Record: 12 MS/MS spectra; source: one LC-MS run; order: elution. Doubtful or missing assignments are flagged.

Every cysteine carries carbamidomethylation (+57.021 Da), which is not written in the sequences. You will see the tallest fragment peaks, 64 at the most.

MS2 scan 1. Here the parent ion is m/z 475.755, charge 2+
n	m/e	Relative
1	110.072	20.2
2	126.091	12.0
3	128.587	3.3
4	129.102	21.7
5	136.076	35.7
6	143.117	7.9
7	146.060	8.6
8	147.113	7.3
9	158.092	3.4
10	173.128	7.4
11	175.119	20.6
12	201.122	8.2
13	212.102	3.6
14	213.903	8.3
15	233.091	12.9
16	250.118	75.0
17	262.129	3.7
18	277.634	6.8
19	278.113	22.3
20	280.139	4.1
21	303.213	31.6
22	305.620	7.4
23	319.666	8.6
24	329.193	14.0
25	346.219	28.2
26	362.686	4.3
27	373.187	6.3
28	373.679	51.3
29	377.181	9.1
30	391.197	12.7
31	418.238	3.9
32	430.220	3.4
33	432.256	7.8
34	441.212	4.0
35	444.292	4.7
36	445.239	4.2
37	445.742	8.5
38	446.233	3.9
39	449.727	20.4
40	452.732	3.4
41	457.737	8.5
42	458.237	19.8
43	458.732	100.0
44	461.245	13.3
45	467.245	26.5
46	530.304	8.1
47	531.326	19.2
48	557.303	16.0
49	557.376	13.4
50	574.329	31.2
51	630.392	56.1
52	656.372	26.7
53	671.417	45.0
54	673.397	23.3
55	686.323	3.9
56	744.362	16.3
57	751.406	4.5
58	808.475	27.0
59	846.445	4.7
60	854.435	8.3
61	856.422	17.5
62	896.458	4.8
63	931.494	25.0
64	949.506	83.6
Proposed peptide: NYVIDK(+43.01)R [90%]
Backbone bonds with an ion: 5 of 6
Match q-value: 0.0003
Source protein: Titin (Ttn, A2ASS6)
Protein positions: 25938-25944
What each peak is: 250.118 -> a2 | 136.076 -> imm Y | 574.329 -> y4 | 346.219 -> y2 | 656.372 -> y5-NH3 | 467.245 -> precursor-NH3(2+) | 673.397 -> y5 | 278.113 -> b2 | 175.119 -> y1 | 557.303 -> y4-NH3 | 329.193 -> y2-NH3 | 461.245 -> y3 | 377.181 -> b3 | 158.092 -> y1-NH3

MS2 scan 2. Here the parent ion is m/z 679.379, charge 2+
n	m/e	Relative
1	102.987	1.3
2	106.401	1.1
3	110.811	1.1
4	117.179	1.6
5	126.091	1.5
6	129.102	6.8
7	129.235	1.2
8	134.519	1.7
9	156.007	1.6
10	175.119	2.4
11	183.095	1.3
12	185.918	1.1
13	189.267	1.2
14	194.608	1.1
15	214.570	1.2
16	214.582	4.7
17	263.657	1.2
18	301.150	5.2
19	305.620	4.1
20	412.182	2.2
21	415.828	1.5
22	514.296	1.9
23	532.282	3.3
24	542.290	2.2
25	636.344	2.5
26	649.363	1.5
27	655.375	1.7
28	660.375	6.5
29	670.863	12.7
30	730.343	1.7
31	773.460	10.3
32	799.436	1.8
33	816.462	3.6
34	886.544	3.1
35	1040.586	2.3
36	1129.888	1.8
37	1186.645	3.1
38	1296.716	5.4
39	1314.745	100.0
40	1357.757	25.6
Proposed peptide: KGDQILK(+42.01)QTQR as its M+1 isotope [55%] or K(+42.01)GDQILKQTQR as its M+1 isotope [30%]
Positional isomers that this scan does not fully resolve.
Source protein: Titin (Ttn, A2ASS6)
Protein positions: 22890-22900
What each peak is for the first candidate: 301.150 -> b3 | 532.282 -> y4 | 175.119 -> y1 | 412.182 -> b4-NH3 | 542.290 -> b5 | 514.296 -> a5 | 655.375 -> b6 | 126.091 -> imm K(ac)-NH3

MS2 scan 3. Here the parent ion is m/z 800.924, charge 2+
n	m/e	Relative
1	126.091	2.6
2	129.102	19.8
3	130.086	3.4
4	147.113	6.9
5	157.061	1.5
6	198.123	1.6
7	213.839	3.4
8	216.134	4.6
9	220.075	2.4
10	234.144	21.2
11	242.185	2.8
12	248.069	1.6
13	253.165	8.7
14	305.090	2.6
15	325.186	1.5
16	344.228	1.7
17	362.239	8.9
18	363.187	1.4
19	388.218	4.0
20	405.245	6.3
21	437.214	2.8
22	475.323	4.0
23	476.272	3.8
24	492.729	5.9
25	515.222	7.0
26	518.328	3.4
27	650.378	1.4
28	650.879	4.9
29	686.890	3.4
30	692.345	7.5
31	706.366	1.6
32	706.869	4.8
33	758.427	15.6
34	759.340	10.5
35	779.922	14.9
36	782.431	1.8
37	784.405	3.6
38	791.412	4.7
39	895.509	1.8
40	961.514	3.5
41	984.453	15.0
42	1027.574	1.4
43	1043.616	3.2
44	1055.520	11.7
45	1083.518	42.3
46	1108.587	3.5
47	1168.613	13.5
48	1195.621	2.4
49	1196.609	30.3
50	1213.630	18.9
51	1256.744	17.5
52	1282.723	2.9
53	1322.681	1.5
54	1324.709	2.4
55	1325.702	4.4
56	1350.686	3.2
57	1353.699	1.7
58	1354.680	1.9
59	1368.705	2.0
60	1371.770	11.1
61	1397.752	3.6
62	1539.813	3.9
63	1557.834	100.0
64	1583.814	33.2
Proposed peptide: ADDGRPFPQVIK(+43.01)SK [90%]
Backbone bonds with an ion: 8 of 13
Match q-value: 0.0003
What each peak is: 1083.518 -> b10 | 1196.609 -> b11 | 234.144 -> y2 | 129.102 -> y1-H2O | 984.453 -> b9 | 1168.613 -> a11 | 1055.520 -> a10 | 759.340 -> b7 | 515.222 -> b5 | 147.113 -> y1 | 405.245 -> y3 | 492.729 -> b9(2+) | 216.134 -> y2-H2O | 388.218 -> y3-NH3 | 1397.752 -> y12-NH3 | 130.086 -> y1-NH3 | 518.328 -> y4 | 1350.686 -> b12-NH3 | 1282.723 -> y11-NH3 | 325.186 -> int PQV | 650.378 -> y11(2+)

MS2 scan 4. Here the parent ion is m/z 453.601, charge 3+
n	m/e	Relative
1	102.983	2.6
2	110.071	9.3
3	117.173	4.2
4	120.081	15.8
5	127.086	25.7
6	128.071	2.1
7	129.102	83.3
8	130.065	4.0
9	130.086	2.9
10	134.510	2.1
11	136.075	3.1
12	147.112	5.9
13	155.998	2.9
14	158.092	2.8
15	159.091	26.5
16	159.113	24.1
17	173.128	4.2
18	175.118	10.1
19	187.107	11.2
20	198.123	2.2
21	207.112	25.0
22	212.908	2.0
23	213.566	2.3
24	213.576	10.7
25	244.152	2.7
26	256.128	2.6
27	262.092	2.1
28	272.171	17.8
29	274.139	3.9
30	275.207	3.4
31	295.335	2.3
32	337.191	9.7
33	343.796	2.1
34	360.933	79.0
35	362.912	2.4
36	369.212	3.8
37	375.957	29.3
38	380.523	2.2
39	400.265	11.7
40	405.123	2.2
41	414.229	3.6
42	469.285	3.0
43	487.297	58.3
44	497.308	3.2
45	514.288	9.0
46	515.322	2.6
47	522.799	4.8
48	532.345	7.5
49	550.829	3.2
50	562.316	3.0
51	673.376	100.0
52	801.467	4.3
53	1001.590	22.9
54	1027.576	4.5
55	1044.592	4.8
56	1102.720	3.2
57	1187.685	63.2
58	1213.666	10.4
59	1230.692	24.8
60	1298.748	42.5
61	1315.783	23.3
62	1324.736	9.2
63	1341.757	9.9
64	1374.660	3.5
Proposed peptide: KSVSLK(+42.01)WSKPR as its M+1 isotope [50%] or K(+42.01)SVSLKWSKPR as its M+1 isotope [45%]
Positional isomers that this scan does not fully resolve.
Source protein: Titin (Ttn, A2ASS6)
Protein positions: 27488-27498
What each peak is for the first candidate: 673.376 -> y5 | 487.297 -> y4 | 159.091 -> imm W | 272.171 -> y2 | 400.265 -> y3 | 175.118 -> y1 | 337.191 -> y5(2+) | 274.139 -> int SVS | 497.308 -> b5-H2O | 469.285 -> y4-H2O | 158.092 -> y1-NH3 | 244.152 -> y4(2+) | 256.128 -> int SVS-H2O | 515.322 -> b5 | 198.123 -> b2-H2O

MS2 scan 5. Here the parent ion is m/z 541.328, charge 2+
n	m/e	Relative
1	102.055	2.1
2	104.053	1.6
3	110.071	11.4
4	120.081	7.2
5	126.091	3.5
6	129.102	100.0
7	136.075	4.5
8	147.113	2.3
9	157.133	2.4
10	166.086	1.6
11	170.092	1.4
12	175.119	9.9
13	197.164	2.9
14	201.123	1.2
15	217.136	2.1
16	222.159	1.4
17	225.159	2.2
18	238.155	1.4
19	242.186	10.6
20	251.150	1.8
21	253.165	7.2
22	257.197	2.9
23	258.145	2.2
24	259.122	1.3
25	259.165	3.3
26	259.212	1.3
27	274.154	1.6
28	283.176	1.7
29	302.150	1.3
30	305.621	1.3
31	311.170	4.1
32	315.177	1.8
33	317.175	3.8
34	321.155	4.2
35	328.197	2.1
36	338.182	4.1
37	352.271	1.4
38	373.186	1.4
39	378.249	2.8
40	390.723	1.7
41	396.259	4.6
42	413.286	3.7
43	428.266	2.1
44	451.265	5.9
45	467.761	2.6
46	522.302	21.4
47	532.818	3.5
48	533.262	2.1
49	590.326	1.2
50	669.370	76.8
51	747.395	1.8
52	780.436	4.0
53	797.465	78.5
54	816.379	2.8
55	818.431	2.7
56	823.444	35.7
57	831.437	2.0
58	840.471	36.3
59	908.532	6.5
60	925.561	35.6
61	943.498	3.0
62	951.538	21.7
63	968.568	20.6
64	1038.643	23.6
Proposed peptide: IKK(+43.01)FAIYR [90%]
Backbone bonds with an ion: 7 of 7
Source protein: Succinate dehydrogenase [ubiquinone] iron-sulfur subunit, mitochondrial (Sdhb, Q9CQA3)
Protein positions: 41-48
What each peak is: 669.370 -> y5 | 840.471 -> y6 | 823.444 -> y6-NH3 | 951.538 -> y7-NH3 | 522.302 -> y4 | 968.568 -> y7 | 242.186 -> b2 | 175.119 -> y1 | 120.081 -> imm F | 451.265 -> y3 | 396.259 -> b3-NH3 | 136.075 -> imm Y | 321.155 -> y2-NH3 | 338.182 -> y2 | 413.286 -> b3 | 532.818 -> precursor-NH3(2+) | 225.159 -> b2-NH3

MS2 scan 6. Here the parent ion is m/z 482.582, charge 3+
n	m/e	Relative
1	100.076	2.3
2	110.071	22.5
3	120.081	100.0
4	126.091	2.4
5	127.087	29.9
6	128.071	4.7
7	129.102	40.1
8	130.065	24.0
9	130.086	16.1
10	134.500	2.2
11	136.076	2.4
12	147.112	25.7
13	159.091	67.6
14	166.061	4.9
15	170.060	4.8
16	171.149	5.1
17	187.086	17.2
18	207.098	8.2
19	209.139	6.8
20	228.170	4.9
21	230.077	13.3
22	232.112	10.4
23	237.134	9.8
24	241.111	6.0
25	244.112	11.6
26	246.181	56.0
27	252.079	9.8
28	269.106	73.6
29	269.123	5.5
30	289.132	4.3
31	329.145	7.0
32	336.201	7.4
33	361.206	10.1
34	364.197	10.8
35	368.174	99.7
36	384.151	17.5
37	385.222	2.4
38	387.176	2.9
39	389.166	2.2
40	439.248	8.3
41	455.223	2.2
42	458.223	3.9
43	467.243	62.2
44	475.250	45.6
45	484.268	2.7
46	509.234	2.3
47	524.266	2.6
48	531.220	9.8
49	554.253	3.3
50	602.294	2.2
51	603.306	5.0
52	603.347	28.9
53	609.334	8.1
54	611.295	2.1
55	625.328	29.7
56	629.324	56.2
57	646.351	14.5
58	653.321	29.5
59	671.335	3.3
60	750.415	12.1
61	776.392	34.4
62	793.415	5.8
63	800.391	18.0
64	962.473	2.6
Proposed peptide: MHVVWFK(+42.01)NDVK as its M+1 isotope [55%] or MHVVWFK(+42.01)N(+0.98)DVK [40%]
A deamidated peptide is hard to tell from a heavier isotope of the unmodified one.
Source protein: Titin (Ttn, A2ASS6)
Protein positions: 13391-13401
What each peak is for the first candidate: 120.081 -> imm F | 368.174 -> b3 | 269.106 -> b2 | 159.091 -> imm W | 467.243 -> b4 | 246.181 -> y2 | 475.250 -> y4 | 129.102 -> y1-H2O | 625.328 -> a5 | 653.321 -> b5 | 147.112 -> y1 | 110.071 -> imm H | 800.391 -> b6 | 130.086 -> y1-NH3 | 230.077 -> int ND | 361.206 -> y3 | 237.134 -> int HV | 439.248 -> a4 | 336.201 -> int HVV | 329.145 -> int NDV | 209.139 -> int HV-CO | 241.111 -> a2 | 228.170 -> y2-H2O | 458.223 -> y4-NH3 | 385.222 -> int VVW | 126.091 -> imm K(ac)-NH3

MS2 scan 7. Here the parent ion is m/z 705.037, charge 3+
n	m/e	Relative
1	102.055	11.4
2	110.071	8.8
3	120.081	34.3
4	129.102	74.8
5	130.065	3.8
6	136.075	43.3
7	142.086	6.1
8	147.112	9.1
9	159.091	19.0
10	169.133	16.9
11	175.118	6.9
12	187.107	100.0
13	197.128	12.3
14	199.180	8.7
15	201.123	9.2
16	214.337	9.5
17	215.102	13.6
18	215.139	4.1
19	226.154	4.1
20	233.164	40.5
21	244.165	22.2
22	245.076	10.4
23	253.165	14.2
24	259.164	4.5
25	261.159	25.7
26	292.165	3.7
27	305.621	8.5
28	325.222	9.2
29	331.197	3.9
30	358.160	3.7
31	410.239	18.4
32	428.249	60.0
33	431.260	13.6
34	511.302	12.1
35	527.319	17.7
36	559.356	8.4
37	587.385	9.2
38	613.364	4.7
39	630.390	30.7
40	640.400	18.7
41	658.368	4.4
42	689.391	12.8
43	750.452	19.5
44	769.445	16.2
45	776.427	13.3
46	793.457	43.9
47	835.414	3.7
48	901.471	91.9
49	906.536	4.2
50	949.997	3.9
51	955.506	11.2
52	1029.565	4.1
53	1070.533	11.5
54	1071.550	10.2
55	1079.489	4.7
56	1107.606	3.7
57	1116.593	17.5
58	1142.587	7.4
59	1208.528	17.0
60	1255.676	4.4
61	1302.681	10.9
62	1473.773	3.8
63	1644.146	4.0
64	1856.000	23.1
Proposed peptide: DVPVKWFK(+42.01)DGEEIVPSPK as its M+1 isotope [55%] or DVPVK(+42.01)WFKDGEEIVPSPK as its M+1 isotope [40%]
Positional isomers that this scan does not fully resolve.
Source protein: Titin (Ttn, A2ASS6)
Protein positions: 13478-13495
What each peak is for the first candidate: 187.107 -> a2 | 129.102 -> y1-H2O | 428.249 -> y4 | 120.081 -> imm F | 261.159 -> b5-H2O(2+) | 244.165 -> y2 | 159.091 -> imm W | 640.400 -> y6 | 410.239 -> y4-H2O | 527.319 -> y5 | 769.445 -> y7 | 215.102 -> b2 | 511.302 -> int PVKW | 1070.533 -> y10 | 102.055 -> imm E | 955.506 -> y9 | 325.222 -> int PVK | 147.112 -> y1 | 658.368 -> int PVKWF | 226.154 -> y2-H2O | 331.197 -> y3

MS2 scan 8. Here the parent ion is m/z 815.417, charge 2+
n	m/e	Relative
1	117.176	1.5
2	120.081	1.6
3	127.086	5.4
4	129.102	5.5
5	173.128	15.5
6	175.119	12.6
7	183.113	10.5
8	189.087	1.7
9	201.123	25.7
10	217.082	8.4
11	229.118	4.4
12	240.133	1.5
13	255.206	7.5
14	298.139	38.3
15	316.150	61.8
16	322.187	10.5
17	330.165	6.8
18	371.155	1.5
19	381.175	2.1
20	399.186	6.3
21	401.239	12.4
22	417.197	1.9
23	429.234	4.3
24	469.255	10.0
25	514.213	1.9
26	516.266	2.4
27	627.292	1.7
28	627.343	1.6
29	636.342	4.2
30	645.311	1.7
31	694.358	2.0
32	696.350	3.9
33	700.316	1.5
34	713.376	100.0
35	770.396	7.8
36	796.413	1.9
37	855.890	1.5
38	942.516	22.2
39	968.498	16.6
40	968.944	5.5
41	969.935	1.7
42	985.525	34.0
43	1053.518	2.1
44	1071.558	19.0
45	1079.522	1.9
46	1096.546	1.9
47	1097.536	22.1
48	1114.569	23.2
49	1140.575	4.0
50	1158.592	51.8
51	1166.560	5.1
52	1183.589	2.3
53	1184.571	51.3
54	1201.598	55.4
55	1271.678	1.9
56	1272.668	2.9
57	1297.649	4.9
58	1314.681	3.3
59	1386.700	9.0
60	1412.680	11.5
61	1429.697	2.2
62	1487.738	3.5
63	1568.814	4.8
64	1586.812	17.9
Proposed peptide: VTDLSEK(+43.01)TPFFFR [90%]
Backbone bonds with an ion: 9 of 12
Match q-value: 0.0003
Source protein: Titin (Ttn, A2ASS6)
Protein positions: 29215-29227
What each peak is: 713.376 -> y5 | 316.150 -> b3 | 1201.598 -> y9 | 1184.571 -> y9-NH3 | 298.139 -> b3-H2O | 985.525 -> y7 | 201.123 -> b2 | 1114.569 -> y8 | 1097.536 -> y8-NH3 | 968.498 -> y7-NH3 | 173.128 -> a2 | 175.119 -> y1 | 401.239 -> a4 | 1412.680 -> y11-NH3 | 322.187 -> y2 | 183.113 -> b2-H2O | 469.255 -> y3 | 217.082 -> int TD | 330.165 -> int TDL | 1297.649 -> y10-NH3 | 229.118 -> int DL | 429.234 -> b4 | 696.350 -> y5-NH3 | 1314.681 -> y10 | 516.266 -> b5 | 1183.589 -> y9-H2O | 1429.697 -> y11 | 417.197 -> int TDLS | 796.413 -> y6-H2O | 1096.546 -> y8-H2O | 627.292 -> b6-H2O | 645.311 -> b6 | 189.087 -> int TD-CO | 120.081 -> imm F

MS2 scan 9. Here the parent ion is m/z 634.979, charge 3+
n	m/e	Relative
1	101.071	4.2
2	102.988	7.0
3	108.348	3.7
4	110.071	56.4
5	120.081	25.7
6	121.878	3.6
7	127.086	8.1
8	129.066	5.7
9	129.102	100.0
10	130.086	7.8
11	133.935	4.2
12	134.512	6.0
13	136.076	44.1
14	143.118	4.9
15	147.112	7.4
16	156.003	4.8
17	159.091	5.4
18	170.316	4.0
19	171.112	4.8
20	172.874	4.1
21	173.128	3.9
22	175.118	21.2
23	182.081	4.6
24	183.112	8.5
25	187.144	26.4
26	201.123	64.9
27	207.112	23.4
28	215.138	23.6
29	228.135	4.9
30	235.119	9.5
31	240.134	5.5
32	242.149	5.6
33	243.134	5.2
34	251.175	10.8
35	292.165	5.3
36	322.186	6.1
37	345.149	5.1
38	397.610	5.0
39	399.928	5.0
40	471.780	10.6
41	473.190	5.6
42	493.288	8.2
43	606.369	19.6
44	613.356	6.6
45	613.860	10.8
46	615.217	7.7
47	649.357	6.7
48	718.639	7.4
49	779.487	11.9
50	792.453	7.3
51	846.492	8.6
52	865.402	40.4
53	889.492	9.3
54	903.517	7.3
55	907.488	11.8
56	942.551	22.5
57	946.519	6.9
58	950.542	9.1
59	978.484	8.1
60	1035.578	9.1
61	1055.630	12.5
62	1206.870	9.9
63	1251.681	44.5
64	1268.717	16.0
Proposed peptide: CTTDHISAAGPWLK(+43.01)FR [75%]
What each peak is: 110.071 -> imm H | 120.081 -> imm F | 175.118 -> y1 | 606.369 -> y4 | 889.492 -> y6 | 493.288 -> y3 | 615.217 -> b5 | 792.453 -> y5 | 946.519 -> y7 | 322.186 -> y2 | 159.091 -> imm W

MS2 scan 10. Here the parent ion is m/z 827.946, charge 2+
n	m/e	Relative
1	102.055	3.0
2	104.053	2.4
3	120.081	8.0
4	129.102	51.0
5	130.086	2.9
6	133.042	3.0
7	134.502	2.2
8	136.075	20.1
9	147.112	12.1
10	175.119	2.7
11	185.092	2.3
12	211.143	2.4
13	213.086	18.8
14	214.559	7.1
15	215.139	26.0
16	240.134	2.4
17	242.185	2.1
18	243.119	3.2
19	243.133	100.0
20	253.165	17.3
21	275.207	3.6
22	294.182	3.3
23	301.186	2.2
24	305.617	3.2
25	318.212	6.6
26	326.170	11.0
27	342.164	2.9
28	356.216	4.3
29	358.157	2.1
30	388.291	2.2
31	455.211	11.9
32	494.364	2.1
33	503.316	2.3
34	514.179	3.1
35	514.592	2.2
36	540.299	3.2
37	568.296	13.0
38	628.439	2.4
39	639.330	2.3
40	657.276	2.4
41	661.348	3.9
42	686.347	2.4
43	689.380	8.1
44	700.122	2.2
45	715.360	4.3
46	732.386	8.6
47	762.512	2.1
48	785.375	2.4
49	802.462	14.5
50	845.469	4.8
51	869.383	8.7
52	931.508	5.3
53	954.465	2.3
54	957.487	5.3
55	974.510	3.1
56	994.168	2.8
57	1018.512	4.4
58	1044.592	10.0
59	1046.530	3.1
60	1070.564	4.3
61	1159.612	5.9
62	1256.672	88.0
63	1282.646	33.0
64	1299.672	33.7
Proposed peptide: no reliable match

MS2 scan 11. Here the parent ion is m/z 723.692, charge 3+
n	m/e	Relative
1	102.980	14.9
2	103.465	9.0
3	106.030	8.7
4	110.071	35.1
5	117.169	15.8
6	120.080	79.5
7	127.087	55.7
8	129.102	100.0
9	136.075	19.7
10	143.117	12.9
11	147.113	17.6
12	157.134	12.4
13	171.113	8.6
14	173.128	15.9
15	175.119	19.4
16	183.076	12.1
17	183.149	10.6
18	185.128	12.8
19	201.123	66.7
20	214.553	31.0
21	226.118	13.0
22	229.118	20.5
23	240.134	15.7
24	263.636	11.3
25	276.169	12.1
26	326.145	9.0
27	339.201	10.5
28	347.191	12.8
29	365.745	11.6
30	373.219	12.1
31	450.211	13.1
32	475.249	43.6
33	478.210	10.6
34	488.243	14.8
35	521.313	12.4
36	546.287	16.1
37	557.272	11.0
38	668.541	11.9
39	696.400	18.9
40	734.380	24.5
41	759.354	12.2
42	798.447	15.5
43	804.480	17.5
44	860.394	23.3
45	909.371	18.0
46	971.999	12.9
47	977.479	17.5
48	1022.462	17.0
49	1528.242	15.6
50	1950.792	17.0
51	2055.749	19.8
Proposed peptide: KSFNDDAMLIEK(+42.01)FVDTPR as its M+1 isotope [85%]
Backbone bonds with an ion: 6 of 17
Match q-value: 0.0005
Source protein: Methylcrotonoyl-CoA carboxylase subunit alpha, mitochondrial (Mccc1, Q99MR8)
Protein positions: 233-250
What each peak is: 120.080 -> imm F | 734.380 -> y6 | 175.119 -> y1 | 909.371 -> b8 | 1022.462 -> b9 | 488.243 -> y4 | 143.117 -> imm K(ac) | 373.219 -> y3

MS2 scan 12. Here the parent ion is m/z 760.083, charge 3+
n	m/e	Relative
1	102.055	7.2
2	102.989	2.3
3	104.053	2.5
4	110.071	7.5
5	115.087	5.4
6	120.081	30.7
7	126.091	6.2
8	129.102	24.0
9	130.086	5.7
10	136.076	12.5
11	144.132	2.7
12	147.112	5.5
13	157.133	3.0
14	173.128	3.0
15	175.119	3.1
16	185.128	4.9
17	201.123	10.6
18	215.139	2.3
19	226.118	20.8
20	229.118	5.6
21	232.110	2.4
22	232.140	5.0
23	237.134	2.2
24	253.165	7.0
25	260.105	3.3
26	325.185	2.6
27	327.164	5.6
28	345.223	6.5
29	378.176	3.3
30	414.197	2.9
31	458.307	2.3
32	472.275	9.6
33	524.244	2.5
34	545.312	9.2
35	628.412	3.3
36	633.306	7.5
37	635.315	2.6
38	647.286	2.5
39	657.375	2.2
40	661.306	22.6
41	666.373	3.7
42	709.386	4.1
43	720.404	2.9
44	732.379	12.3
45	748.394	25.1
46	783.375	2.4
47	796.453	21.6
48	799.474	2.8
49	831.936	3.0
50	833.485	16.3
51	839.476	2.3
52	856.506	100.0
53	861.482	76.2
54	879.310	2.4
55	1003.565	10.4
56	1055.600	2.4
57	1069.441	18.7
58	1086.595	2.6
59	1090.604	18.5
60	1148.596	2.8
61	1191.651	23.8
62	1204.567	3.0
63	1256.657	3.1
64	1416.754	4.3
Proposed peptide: YRDTVLLPQTSFPMK(+42.01)LLGR as its M+1 isotope [99%]
Backbone bonds with an ion: 12 of 18
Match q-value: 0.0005
Source protein: Isoleucine--tRNA ligase, mitochondrial (Iars2, Q8BIJ6)
Protein positions: 60-78
What each peak is: 856.506 -> y7 | 861.482 -> b7 | 120.081 -> imm F | 748.394 -> b6 | 1191.651 -> y10 | 226.118 -> int PQ | 1090.604 -> y9 | 833.485 -> a7 | 136.076 -> imm Y | 201.123 -> int TV | 1003.565 -> y8 | 345.223 -> y3 | 126.091 -> imm K(ac)-NH3 | 327.164 -> int PQT | 232.140 -> y2 | 1416.754 -> y12 | 628.412 -> y5 | 175.119 -> y1 | 1256.657 -> b11-H2O | 173.128 -> int TV-CO | 414.197 -> int PQTS | 720.404 -> a6 | 635.315 -> b5 | 1086.595 -> b9 | 104.053 -> imm M | 458.307 -> y4 | 839.476 -> y7-NH3

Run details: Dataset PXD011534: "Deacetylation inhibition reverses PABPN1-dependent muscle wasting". Source species: Mus musculus. Proteolysis: trypsin. These spectra were measured on Q Exactive.